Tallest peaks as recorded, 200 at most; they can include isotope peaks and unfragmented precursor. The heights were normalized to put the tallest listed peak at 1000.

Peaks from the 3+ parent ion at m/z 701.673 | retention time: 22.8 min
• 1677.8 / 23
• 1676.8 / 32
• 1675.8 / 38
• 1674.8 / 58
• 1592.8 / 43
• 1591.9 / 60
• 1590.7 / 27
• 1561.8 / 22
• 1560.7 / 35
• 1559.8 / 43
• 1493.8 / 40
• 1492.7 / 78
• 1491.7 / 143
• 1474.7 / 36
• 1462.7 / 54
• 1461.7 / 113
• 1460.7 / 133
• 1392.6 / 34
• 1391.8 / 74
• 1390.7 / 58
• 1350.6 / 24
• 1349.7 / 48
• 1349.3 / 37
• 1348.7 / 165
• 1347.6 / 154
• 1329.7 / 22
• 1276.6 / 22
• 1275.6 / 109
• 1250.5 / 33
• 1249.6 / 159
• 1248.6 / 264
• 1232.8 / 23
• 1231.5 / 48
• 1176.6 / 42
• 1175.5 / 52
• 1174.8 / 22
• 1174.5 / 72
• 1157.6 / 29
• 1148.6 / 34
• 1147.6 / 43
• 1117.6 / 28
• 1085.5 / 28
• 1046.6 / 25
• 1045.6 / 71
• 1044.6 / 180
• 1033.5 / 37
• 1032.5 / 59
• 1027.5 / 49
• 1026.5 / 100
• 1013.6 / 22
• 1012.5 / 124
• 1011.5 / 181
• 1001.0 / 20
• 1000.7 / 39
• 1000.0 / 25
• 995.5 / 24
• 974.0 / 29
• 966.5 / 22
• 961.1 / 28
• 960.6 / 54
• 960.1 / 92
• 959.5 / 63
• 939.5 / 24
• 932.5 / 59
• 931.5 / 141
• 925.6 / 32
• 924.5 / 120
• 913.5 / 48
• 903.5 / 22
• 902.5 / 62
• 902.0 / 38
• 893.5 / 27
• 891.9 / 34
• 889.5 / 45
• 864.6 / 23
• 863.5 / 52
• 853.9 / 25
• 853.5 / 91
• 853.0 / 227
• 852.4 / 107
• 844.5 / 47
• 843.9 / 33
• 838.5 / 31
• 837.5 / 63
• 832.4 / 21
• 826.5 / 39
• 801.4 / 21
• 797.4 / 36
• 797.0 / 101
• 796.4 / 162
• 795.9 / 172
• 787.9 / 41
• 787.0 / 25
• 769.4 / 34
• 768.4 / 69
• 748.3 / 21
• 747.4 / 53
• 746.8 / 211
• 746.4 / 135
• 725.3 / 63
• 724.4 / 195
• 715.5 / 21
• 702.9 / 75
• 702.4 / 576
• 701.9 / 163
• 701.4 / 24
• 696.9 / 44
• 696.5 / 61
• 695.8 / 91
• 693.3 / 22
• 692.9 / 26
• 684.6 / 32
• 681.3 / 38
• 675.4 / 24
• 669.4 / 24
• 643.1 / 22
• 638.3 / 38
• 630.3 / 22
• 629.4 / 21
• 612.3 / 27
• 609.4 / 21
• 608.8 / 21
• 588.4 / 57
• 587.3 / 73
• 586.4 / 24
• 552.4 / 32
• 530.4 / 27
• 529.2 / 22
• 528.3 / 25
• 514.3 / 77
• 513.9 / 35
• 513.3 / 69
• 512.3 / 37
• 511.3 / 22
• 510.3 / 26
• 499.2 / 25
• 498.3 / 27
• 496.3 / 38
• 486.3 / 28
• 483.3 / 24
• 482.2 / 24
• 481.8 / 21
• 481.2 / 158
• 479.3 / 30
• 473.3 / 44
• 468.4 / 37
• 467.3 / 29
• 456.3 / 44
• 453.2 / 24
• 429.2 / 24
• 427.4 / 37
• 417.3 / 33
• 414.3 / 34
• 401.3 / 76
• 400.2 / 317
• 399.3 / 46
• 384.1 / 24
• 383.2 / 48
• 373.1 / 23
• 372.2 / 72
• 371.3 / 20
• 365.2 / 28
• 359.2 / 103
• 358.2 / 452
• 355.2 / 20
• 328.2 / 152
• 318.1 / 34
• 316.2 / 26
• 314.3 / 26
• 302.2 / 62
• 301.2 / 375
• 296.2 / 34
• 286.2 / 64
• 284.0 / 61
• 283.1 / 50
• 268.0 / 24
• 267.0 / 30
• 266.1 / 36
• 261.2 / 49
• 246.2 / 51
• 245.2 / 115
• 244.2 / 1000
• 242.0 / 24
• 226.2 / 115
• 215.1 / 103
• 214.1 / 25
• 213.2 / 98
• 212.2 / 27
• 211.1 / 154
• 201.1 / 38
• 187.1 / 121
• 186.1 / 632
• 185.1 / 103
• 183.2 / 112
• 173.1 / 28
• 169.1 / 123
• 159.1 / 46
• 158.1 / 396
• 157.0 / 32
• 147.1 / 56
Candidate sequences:
1. NADVIVTDTYSSIHNNDPK, probability 0.99
Modified residues: none | Formula: C89H139N25O34 | Monoisotopic mass: 2101.9916 Da | Explained intensity: 38% | From protein: Ornithine carbamoyltransferase (Nmar_0397, A9A594) | Residues the ladder does not order: N1-A2, T9-Y10
Fragment assignments: {"147.1": "y1", "158.1": "a2", "169.1": "b2-NH3", "186.1": "b2", "226.2": "y2-H2O", "244.2": "y2", "283.1": "b3-H2O", "301.2": "b3", "359.2": "y3", "400.2": "b4", "401.3": "b4 isotope", "473.3": "y4", "513.3": "b5", "587.3": "y5", "612.3": "b6", "724.4": "y6", "725.3": "y6 isotope", "746.8": "y13^2", "795.9": "y14^2", "837.5": "y7", "838.5": "y7 isotope", "852.4": "y15^2", "924.5": "y8", "925.6": "y8 isotope", "1011.5": "y9", "1012.5": "y9 isotope", "1248.6": "b12-H2O", "1249.6": "b12-H2O isotope", "1275.6": "y11", "1276.6": "y11 isotope", "1390.7": "y12", "1491.7": "y13", "1492.7": "y13 isotope", "1590.7": "y14"}

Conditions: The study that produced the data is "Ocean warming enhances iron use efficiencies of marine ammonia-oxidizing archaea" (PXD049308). Derived from Nitrosopumilus maritimus SCM1. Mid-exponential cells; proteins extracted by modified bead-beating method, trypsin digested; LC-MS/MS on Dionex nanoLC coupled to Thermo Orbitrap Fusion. The proteins underwent trypsin digestion. Acquired on Orbitrap Fusion. Low-resolution MS/MS; allow 0.5 m/z on fragment masses.